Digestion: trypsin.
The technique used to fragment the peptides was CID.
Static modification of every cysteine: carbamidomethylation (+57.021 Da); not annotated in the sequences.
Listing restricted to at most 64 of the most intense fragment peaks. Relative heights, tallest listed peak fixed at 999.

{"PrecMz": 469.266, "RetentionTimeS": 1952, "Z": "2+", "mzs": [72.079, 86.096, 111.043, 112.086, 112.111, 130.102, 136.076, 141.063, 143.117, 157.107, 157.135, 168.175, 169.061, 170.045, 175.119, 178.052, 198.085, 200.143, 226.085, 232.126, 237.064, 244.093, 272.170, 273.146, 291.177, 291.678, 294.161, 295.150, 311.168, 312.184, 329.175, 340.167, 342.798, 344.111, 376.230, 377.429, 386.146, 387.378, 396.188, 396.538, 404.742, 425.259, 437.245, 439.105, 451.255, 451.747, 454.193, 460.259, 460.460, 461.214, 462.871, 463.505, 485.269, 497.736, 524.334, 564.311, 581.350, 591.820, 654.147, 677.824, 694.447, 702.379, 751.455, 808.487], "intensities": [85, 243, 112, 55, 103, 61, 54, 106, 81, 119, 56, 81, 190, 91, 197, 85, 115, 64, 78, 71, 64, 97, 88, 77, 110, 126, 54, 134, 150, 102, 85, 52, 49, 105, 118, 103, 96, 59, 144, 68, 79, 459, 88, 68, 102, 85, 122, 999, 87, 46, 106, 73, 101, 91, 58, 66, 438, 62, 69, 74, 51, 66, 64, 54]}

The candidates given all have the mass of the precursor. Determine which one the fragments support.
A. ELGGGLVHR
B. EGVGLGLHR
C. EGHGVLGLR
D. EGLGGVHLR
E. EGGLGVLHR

E, peptide EGGLGVLHR. Matched b and y ions stand at 7 for A, 7 for B, 5 for C, 9 for D and 12 for E.

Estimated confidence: secure
Annotation: 175.12 -> y1 | 312.18 -> y2 | 425.26 -> y3 | 524.33 -> y4 | 581.35 -> y5 | 291.18 -> y5(2+) | 694.45 -> y6 | 751.46 -> y7 | 376.23 -> y7(2+) | 808.49 -> y8 | 404.74 -> y8(2+) | 244.09 -> b3 | 157.11 -> y1-H2O | 295.15 -> y2-NH3 | 169.06 -> b2-H2O | 226.09 -> b3-H2O | 396.19 -> b5-H2O | 460.26 -> p-H2O(2+) | 72.08 -> immonium V | 86.10 -> immonium L/I | 112.09 -> immonium R-NH3